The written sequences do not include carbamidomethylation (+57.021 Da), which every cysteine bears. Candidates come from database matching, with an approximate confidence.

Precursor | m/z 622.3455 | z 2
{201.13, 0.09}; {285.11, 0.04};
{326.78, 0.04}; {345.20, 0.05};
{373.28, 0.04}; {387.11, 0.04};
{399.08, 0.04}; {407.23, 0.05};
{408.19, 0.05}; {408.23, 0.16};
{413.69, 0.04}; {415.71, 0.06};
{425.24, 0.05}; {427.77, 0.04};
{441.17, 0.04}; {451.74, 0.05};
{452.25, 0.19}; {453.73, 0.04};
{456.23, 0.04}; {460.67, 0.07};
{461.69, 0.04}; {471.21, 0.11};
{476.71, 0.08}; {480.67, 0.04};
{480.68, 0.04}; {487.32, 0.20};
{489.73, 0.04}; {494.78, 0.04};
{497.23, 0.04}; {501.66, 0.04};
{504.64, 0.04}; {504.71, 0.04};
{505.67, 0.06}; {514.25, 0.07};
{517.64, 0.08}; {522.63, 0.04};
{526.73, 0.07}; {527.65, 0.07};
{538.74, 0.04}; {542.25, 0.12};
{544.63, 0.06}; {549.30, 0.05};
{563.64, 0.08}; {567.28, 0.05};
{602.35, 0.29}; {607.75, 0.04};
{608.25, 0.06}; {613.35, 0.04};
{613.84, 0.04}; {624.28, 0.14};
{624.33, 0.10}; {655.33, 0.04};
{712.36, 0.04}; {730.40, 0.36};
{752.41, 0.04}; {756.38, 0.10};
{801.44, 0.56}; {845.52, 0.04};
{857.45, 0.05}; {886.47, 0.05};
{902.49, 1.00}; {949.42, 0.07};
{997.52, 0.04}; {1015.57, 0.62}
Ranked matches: {"EVITAQDNIIK": "99%"}
Modified residues: none | Elemental formula: C54H94N14O19 | Precursor error: -4.4 ppm | Cleavages seen: 7 of 10 | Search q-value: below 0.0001 | From protein: Structural maintenance of chromosomes protein (SMC2, F1MY41) | Order not shown by the fragments: E1-V2, I9-K11
Annotated peaks:
{201.13, 0.09} [a2]; {285.11, 0.04} [none];
{326.78, 0.04} [none]; {345.20, 0.05} [none];
{373.28, 0.04} [y3]; {387.11, 0.04} [none];
{399.08, 0.04} [none]; {407.23, 0.05} [none];
{408.19, 0.05} [none]; {408.23, 0.16} [none];
{413.69, 0.04} [none]; {415.71, 0.06} [none];
{425.24, 0.05} [b4-H2O]; {427.77, 0.04} [none];
{441.17, 0.04} [none]; {451.74, 0.05} [y8++];
{452.25, 0.19} [none]; {453.73, 0.04} [none];
{456.23, 0.04} [none]; {460.67, 0.07} [none];
{461.69, 0.04} [none]; {471.21, 0.11} [int(QDNI)];
{476.71, 0.08} [none]; {480.67, 0.04} [none];
{480.68, 0.04} [none]; {487.32, 0.20} [y4];
{489.73, 0.04} [none]; {494.78, 0.04} [none];
{497.23, 0.04} [none]; {501.66, 0.04} [none];
{504.64, 0.04} [none]; {504.71, 0.04} [none];
{505.67, 0.06} [none]; {514.25, 0.07} [none];
{517.64, 0.08} [none]; {522.63, 0.04} [none];
{526.73, 0.07} [none]; {527.65, 0.07} [none];
{538.74, 0.04} [none]; {542.25, 0.12} [none];
{544.63, 0.06} [none]; {549.30, 0.05} [y10-NH3++];
{563.64, 0.08} [none]; {567.28, 0.05} [none];
{602.35, 0.29} [y5]; {607.75, 0.04} [none];
{608.25, 0.06} [none]; {613.35, 0.04} [p-H2O++];
{613.84, 0.04} [p-NH3++]; {624.28, 0.14} [none];
{624.33, 0.10} [b6-H2O]; {655.33, 0.04} [none];
{712.36, 0.04} [none]; {730.40, 0.36} [y6];
{752.41, 0.04} [none]; {756.38, 0.10} [none];
{801.44, 0.56} [y7]; {845.52, 0.04} [none];
{857.45, 0.05} [none]; {886.47, 0.05} [none];
{902.49, 1.00} [y8]; {949.42, 0.07} [none];
{997.52, 0.04} [none]; {1015.57, 0.62} [y9]

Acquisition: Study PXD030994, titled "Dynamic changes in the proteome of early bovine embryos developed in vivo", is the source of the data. The origin of the sample is Bos taurus. The sample: strain: Holstein (donor dams); material: pooled embryos; setting: developed in vivo; time: blastocyst. The protease used was trypsin. MS used: timsTOF Pro.